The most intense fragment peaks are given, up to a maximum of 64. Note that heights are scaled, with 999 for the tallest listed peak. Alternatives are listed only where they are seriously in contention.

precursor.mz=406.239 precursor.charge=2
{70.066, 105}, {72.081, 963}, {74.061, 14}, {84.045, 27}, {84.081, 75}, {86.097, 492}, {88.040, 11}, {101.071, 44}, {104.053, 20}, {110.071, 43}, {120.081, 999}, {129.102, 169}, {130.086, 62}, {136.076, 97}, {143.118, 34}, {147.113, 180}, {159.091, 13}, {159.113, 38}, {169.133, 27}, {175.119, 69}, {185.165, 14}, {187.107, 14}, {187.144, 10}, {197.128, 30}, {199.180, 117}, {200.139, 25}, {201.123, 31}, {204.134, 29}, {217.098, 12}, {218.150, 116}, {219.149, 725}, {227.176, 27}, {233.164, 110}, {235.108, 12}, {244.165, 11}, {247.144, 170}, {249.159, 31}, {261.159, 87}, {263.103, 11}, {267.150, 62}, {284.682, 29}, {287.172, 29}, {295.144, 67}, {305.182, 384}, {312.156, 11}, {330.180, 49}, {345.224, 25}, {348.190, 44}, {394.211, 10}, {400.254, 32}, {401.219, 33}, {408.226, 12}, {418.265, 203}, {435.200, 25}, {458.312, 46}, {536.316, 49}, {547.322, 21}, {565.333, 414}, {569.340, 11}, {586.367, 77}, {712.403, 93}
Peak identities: 72.08: imm V; 84.08: imm K-17; 86.10: imm L/I; 120.08: imm F; 129.10: y1-18; 130.09: y1-17; 147.11: y1; 200.14: y2-18; 201.12: y2-17; 218.15: y2; 219.15: a2; 233.16: int. FI-28; 247.14: b2; 261.16: int. FI; 267.15: int. FF-28; 287.17: y3-18; 295.14: int. FF; 305.18: y3; 348.19: y6-17^2; 394.21: b3; 400.25: y4-18; 408.23: int. FFI; 418.27: y4; 547.32: y5-18; 565.33: y5; 712.40: y6
Rank 1: VFFISAK
Confidence in the match: confident
Could also be: n/a
Chemical formula: C41H62N8O9 | Calculated monoisotopic mass: 810.4640 Da | Bonds covered: 6 of 6 | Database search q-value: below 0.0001 | Order taken from the database: none

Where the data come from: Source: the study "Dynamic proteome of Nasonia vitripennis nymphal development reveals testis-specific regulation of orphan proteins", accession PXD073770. Species of origin: Nasonia vitripennis. Proteins were cut into peptides with trypsin. MS instrument: Q Exactive HF.